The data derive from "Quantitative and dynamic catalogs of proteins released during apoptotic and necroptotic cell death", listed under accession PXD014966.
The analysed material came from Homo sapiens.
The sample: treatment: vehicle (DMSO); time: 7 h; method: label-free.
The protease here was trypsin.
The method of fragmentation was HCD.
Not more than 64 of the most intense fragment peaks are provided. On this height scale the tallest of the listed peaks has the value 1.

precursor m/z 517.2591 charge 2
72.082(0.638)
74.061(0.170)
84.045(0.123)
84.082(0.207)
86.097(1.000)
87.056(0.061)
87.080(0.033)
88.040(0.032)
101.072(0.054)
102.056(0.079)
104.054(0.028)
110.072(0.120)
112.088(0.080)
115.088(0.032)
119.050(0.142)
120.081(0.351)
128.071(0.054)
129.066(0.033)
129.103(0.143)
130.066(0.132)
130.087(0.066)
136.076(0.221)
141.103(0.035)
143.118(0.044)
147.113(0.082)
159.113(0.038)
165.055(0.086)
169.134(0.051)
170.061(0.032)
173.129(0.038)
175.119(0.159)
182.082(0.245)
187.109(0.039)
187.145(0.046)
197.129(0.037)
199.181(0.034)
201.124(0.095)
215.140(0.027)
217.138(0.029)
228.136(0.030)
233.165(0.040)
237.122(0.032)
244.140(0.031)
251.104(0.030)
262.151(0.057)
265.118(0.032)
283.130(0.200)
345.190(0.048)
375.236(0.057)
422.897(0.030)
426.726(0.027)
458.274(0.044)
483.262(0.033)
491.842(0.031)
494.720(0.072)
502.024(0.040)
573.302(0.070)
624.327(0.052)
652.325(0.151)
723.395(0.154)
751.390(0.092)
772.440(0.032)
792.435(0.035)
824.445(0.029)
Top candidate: SRGFGFVTY (95%)
Elemental formula: C49H68N12O13; Monoisotopic mass: 1032.5029 Da; Precursor mass error: +0.7 ppm; Backbone bonds with an ion: 4 of 8; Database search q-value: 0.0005; Measured neutral mass: 1032.504 Da; Termini: one end was not made by the enzyme
Assignments: 72.082: V immonium, 120.081: F immonium, 182.082: y1, 136.076: Y immonium, 283.130: y2, 74.061: T immonium, 723.395: a7, 652.325: b6, 751.390: b7, 112.088: R-NH3 immonium, 624.327: a6, 265.118: y2-H2O, 244.140: b2, 426.726: b8²⁺